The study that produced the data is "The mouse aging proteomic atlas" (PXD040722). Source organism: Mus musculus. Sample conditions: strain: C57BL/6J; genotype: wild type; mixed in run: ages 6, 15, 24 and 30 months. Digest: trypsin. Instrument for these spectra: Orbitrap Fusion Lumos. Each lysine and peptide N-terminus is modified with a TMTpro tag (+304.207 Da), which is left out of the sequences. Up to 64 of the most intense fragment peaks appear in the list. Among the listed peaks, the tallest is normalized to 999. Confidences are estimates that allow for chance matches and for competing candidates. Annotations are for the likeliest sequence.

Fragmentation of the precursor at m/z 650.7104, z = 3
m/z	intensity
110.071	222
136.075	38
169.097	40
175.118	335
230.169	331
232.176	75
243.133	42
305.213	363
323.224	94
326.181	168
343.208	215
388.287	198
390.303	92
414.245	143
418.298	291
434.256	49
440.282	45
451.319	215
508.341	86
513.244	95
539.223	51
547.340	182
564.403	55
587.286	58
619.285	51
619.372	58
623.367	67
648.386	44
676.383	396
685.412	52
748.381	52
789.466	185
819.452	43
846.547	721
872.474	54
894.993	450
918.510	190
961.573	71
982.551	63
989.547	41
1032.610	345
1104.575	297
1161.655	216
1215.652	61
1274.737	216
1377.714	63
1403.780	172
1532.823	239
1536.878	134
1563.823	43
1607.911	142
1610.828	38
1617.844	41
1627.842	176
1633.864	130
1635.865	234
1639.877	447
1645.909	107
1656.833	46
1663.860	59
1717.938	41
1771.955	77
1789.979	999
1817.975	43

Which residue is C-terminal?
Arginine (R).

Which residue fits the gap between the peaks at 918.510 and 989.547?
That is a gap of 71.037, so it matches alanine (A) (residue mass 71.037).

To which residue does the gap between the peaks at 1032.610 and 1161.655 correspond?
The peaks are 129.045 apart, matching glutamate (E) with residue mass 129.043.

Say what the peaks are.
175.118	y1 +R
343.208	y3 +PA
414.245	y4 +A
846.547	y5 +K
961.573	y6 +D
1032.610	y7 +A
1161.655	y8 +E
1274.737	y9 +I
1403.780	y10 +E
1532.823	y11 +E
418.298	b1 +L
547.340	b2 +E
676.383	b3 +E
789.466	b4 +I
918.510	b5 +E
989.547	b6 +A
1104.575	b7 +D
1536.878	b8 +K
1607.911	b9 +A
326.181	y3-NH3
390.303	a1
648.386	a3
169.097	internal AP
243.133	internal EI
619.372	internal ADK
305.213	cleaved tag

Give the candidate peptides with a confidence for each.
LEEIEADKAPAR (confidence 99%)

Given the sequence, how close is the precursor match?
Since the calculated m/z is 650.7099, the error works out to +0.8 ppm.

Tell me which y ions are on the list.
y1, y3, y4, y5, y6, y7, y8, y9, y10 and y11.

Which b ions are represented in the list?
b1, b2, b3, b4, b5, b6, b7, b8 and b9.